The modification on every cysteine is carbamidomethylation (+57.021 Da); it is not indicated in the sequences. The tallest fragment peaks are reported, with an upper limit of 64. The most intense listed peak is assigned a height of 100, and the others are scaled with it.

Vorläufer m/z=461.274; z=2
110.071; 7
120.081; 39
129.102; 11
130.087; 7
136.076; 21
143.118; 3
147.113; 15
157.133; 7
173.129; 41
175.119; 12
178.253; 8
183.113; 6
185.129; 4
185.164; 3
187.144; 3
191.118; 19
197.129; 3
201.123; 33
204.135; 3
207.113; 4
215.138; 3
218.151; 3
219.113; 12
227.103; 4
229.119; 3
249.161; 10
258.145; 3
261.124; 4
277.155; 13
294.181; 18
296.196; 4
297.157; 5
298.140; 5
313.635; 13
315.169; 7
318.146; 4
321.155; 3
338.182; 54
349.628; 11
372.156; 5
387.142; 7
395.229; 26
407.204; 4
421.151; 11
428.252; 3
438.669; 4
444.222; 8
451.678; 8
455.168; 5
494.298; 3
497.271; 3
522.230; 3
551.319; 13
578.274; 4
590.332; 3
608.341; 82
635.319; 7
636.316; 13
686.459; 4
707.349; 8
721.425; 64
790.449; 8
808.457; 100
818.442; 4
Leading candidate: ISIGGVTFK
Conf.: 99%
Formula: C43H72N10O12 | Bond coverage: 8 of 8 | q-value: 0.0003 | Measured neutral mass: 920.533 Da | Order not shown by the fragments: none
Peak assignments:
110.071; 7 "unknown"
120.081; 39 "imm F"
129.102; 11 "y_1-H2O"
130.087; 7 "y_1-NH3"
136.076; 21 "unknown"
143.118; 3 "unknown"
147.113; 15 "y_1"
157.133; 7 "unknown"
173.129; 41 "a_2"
175.119; 12 "unknown"
178.253; 8 "unknown"
183.113; 6 "b_2-H2O"
185.129; 4 "unknown"
185.164; 3 "unknown"
187.144; 3 "unknown"
191.118; 19 "unknown"
197.129; 3 "unknown"
201.123; 33 "b_2"
204.135; 3 "unknown"
207.113; 4 "unknown"
215.138; 3 "unknown"
218.151; 3 "unknown"
219.113; 12 "unknown"
227.103; 4 "unknown"
229.119; 3 "unknown"
249.161; 10 "unknown"
258.145; 3 "SIG internal"
261.124; 4 "unknown"
277.155; 13 "y_2-NH3"
294.181; 18 "y_2"
296.196; 4 "b_3-H2O"
297.157; 5 "unknown"
298.140; 5 "unknown"
313.635; 13 "unknown"
315.169; 7 "SIGG internal"
318.146; 4 "unknown"
321.155; 3 "unknown"
338.182; 54 "unknown"
349.628; 11 "unknown"
372.156; 5 "unknown"
387.142; 7 "unknown"
395.229; 26 "y_3"
407.204; 4 "unknown"
421.151; 11 "unknown"
428.252; 3 "b_5"
438.669; 4 "unknown"
444.222; 8 "unknown"
451.678; 8 "unknown"
455.168; 5 "unknown"
494.298; 3 "y_4"
497.271; 3 "unknown"
522.230; 3 "unknown"
551.319; 13 "y_5"
578.274; 4 "unknown"
590.332; 3 "y_6-H2O"
608.341; 82 "y_6"
635.319; 7 "unknown"
636.316; 13 "unknown"
686.459; 4 "unknown"
707.349; 8 "unknown"
721.425; 64 "y_7"
790.449; 8 "y_8-H2O"
808.457; 100 "y_8"
818.442; 4 "unknown"

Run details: The sample is from Moorella thermoacetica ATCC 39073. The protease used was trypsin. Tandem mass spectra were obtained on Orbitrap Fusion Lumos by means of HCD fragmentation.